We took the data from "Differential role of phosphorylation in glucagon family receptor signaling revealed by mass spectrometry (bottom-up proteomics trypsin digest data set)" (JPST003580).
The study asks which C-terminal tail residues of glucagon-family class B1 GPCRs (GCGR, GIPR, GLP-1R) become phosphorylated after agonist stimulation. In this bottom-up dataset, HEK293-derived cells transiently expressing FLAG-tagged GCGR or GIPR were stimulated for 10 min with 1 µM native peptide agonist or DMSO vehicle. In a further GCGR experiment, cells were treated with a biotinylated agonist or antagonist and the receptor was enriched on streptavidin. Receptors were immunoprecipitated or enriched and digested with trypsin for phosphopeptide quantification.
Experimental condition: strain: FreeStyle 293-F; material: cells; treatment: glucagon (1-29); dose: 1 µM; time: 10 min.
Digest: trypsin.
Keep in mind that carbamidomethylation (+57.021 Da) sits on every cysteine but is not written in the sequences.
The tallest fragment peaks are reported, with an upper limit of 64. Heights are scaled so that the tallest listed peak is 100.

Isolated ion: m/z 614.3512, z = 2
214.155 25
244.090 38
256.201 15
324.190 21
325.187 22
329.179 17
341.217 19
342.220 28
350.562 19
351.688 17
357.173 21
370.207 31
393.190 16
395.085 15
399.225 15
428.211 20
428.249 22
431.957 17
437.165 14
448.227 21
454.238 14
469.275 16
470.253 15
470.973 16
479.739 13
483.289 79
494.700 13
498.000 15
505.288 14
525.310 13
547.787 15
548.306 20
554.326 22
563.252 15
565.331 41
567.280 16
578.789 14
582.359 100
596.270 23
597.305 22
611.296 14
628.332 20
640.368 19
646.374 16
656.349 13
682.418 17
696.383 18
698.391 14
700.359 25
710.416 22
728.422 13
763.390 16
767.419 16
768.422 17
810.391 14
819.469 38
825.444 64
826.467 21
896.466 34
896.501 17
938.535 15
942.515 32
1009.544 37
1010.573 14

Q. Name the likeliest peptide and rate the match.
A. IQQLVQDIASL, probability 98%

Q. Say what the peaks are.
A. 582.359: b5 | 483.289: b4 | 825.444: b7 | 565.331: b5-NH3 | 370.207: b3 | 214.155: a2 | 710.416: b6 | 357.173: internal QDI | 628.332: y6-H2O | 428.211: internal QDIA | 341.217: internal QLV | 682.418: a6 | 469.275: internal QQLV | 938.535: b8

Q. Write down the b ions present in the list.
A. b3, b4, b5, b6, b7 and b8.

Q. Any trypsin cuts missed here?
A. It has none.

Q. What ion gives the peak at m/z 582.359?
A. The peak at m/z 582.359 belongs to b5, i.e. the first 5 residues (IQQLV), charge 1+.

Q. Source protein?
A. Large ribosomal subunit protein bL12m (MRPL12, P52815), residues 64 to 74.